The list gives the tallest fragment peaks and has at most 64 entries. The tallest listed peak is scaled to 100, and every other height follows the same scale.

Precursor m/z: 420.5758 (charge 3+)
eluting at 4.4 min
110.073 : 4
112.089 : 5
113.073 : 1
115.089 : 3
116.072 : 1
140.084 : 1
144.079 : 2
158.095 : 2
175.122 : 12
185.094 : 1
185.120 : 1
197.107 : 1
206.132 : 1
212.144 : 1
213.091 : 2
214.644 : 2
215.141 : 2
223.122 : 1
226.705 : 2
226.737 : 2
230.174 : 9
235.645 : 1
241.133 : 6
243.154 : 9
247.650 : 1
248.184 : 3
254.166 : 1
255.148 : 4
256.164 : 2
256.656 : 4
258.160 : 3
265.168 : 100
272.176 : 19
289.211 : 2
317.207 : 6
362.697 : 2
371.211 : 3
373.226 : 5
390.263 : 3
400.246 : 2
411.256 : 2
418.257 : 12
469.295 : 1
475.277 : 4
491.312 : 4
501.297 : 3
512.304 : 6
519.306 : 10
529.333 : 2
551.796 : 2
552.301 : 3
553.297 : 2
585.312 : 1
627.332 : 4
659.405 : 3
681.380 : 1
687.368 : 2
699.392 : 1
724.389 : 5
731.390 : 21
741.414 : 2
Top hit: (tmt)-STTPDTRPR (firm)
Mods: a TMT 6/10/11-plex tag on the N-terminus
Molecular formula: C49[13C]4H91N16[15N]O18
Calculated mass: 1258.6833 Da
Error: +17.7 ppm
Source protein: PEARLI4 (AXX17_At2g16410, A0A178VXB3)
Location: 194-202
Species: Arabidopsis thaliana
Observed mass: 1258.706 Da
Assigned peaks:
112.089  imm(R-17)
158.095  y1-17
175.122  y1
185.094  int. PD-28
206.132  y3-17^2
213.091  int. PD
214.644  y3^2
230.174  tag ion
254.166  y2-18
255.148  y2-17
256.164  y4-18^2
256.656  y4-17^2
258.160  int. TR
265.168  y4^2
272.176  y2
289.211  a1
317.207  b1
362.697  y6-17^2
371.211  y6^2
390.263  a2
400.246  b2-18
411.256  y3-17
418.257  b2
491.312  a3
501.297  b3-18
512.304  y4-17
519.306  b3
529.333  y4
627.332  y5-17
724.389  y6-17
731.390  b5
741.414  y6

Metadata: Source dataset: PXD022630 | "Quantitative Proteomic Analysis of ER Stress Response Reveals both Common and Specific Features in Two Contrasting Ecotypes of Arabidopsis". The specimen is from Arabidopsis thaliana. Sample details: material: whole seedlings. The protease here was trypsin. Data were collected with HCD fragmentation on Q Exactive.